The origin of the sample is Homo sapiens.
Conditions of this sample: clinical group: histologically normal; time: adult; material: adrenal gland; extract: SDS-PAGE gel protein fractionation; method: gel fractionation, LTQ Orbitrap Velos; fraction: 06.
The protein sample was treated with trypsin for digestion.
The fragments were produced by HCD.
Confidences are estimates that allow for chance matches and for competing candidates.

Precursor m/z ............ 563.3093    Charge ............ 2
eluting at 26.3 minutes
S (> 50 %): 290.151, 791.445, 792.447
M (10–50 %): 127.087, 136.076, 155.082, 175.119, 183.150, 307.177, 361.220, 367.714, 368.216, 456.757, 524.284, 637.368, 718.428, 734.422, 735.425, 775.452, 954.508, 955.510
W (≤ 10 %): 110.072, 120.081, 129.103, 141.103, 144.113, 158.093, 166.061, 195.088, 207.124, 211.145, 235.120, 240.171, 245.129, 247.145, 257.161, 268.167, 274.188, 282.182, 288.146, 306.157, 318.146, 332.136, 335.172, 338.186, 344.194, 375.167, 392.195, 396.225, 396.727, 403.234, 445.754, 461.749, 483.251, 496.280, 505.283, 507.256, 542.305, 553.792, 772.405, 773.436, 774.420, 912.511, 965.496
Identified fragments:
136.076  imm(Y)
144.113  a1
158.093  y1-NH3
175.119  y1
245.129  b4^2
257.161  y2-NH3
268.167  internal GPI
274.188  y2
307.177  a2
318.146  b2-NH3
335.172  b2
344.194  y3-NH3
361.220  y3
367.714  y6^2
375.167  b3-NH3
392.195  b3
396.225  y7^2
507.256  y4-NH3
524.284  y4
637.368  y5
734.422  y6
773.436  y7-H2O
774.420  y7-NH3
791.445  y7
954.508  y8
Best match: (+43.01)-KYGPIYSVR [99%]
Theoretical neutral mass: 1124.5978 Da | Precursor error: +5.5 ppm | Order taken from the database: none